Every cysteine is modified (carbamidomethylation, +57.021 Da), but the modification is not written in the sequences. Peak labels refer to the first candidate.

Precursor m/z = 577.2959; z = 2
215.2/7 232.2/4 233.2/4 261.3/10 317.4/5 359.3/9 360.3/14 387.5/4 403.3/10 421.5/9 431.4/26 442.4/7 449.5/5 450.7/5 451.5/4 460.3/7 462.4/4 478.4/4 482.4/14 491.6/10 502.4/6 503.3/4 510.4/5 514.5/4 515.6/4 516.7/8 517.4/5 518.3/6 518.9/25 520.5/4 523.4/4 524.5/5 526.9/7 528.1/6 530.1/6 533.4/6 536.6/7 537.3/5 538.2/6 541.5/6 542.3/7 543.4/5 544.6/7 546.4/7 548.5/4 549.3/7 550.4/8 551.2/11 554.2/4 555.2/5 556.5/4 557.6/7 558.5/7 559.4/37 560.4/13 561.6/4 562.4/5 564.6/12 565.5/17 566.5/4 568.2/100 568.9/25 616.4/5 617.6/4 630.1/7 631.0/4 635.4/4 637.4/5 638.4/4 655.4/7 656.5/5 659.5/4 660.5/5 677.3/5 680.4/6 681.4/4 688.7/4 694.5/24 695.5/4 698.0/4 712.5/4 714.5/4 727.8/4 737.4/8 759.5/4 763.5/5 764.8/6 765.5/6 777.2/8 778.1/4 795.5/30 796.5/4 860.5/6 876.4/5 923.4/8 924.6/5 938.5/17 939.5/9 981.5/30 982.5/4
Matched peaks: 550.4 y4 | 637.4 y5 | 694.5 y6 | 795.5 y7 | 981.5 y9 | 491.6 y9++ | 359.3 b4 | 460.3 b5 | 533.4 y4-NH3 | 482.4 y9-H2O++ | 442.4 b5-H2O | 568.2 p-H2O++ | 695.5 y6 M+1 | 796.5 y7 M+1 | 982.5 y9 M+1
Ranking:
  TAGETGSYLVR (99%)
Modified residues: none | Chemical formula: C49H80N14O18 | Calculated monoisotopic mass: 1152.5775 Da | Explained intensity: 30% | Cleavages seen: 5 of 10 | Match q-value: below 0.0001 | Observed mass: 1152.577 Da

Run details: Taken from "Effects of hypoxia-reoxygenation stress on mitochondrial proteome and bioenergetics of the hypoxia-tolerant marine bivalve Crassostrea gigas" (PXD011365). Organism(s): Magallana gigas. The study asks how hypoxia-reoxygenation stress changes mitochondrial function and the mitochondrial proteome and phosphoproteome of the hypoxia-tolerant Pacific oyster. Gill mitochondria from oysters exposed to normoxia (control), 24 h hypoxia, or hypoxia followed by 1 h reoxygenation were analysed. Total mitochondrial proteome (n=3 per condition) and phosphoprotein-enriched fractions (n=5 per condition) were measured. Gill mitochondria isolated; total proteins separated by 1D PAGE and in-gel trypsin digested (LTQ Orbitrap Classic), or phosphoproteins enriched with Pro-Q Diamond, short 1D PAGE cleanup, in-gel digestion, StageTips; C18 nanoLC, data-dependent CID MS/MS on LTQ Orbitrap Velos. Recorded for this sample: material: gill mitochondria; extract: phosphoprotein-enriched mitochondrial proteins. Digestion of the proteins employed trypsin. Fragment m/z values are accurate only to about 0.5.